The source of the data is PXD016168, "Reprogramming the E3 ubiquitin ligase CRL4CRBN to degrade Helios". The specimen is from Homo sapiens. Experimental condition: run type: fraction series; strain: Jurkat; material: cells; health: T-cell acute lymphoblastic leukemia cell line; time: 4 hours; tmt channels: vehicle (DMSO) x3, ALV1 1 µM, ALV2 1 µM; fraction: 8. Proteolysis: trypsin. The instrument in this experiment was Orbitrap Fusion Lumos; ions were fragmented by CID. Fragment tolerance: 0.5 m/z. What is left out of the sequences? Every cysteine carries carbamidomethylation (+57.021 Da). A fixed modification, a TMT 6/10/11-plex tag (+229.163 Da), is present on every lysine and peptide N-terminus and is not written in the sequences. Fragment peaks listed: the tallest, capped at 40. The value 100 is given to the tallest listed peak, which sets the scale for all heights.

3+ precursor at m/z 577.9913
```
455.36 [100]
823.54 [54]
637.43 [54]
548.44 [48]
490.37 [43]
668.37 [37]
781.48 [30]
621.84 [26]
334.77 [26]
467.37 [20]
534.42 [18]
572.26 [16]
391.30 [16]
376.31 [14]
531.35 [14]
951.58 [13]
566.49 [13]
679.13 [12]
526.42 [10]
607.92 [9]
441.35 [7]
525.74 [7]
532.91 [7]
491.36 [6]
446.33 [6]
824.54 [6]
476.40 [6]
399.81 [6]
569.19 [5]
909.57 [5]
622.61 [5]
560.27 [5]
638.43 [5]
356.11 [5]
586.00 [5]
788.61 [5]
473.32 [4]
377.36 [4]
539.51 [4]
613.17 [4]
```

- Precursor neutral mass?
  1730.952 Da, calculated as (m/z − 1.00728) × 3.

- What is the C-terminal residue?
  Lysine [K].

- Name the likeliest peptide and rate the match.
  1. VSDHIQWFNK	almost certain, 99%

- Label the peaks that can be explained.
  b4++: 334.77
y1+: 376.31
y1+ iso1: 377.36
b5++: 391.30
b6-H2O++: 446.33
b6++: 455.36
y2-NH3+: 473.32
y5++: 476.40
y2+: 490.37
y2+ iso1: 491.36
b3+: 531.35
y6++: 532.91
b7++: 548.44
prec-H2O+++: 572.26
b8++: 621.84
y3+: 637.43
y3+ iso1: 638.43
b4+: 668.37
b9++: 679.13
b5+: 781.48
y4+: 823.54
y4+ iso1: 824.54
b6+: 909.57
y5+: 951.58

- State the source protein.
  Rho GTPase-activating protein 11A (ARHGAP11A, Q6P4F7), residues 807 to 816.

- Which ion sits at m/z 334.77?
  You are looking at b4++ at m/z 334.77, which corresponds to the first 4 residues (VSDH), charge 2+.